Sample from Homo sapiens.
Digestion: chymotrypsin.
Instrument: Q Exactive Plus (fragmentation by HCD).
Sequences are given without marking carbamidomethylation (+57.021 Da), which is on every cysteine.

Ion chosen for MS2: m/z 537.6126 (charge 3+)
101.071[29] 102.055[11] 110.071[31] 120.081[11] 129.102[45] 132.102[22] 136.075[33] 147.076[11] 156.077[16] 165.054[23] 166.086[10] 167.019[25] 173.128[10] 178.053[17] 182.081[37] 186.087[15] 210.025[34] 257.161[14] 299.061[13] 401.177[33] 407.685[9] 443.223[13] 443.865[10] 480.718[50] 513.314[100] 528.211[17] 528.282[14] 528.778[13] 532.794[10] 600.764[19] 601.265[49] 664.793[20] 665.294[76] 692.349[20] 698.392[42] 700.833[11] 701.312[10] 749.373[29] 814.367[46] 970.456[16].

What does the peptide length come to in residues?
The peptide has 14 residues.

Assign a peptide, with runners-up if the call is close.
1) LNGREEDVGQPRLQ, confident

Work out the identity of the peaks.
147.076 y1 | 513.314 y4 | 257.161 y4++ | 698.392 y6 | 692.349 y12++ | 749.373 y13++ | 814.367 b7 | 407.685 b7++ | 970.456 b9 | 101.071 immonium Q | 102.055 immonium E

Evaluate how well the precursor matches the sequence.
Referenced to the computed m/z of 537.6130, the error is -0.8 ppm.

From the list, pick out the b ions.
b7 and b9.